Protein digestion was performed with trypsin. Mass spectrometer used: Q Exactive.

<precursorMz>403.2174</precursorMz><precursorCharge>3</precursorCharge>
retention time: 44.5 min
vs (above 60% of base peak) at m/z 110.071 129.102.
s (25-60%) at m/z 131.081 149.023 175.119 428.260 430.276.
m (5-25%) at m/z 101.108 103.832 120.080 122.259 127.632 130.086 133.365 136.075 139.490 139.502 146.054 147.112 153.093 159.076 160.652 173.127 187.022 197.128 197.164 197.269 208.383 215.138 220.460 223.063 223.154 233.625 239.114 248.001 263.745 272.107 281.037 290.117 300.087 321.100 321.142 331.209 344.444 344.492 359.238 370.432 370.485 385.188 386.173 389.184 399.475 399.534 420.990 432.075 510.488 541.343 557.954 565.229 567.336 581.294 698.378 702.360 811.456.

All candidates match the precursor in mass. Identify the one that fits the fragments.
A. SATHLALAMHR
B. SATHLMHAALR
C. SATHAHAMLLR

(B)
Counting the matched b and y ions gives 5 for A, 7 for B and 3 for C.

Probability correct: 99%
Interpreted peaks: 110.071 (imm(H)) | 131.081 (a2) | 159.076 (b2) | 175.119 (y1) | 359.238 (y3) | 430.276 (y4) | 567.336 (y5) | 698.378 (y6) | 811.456 (y7)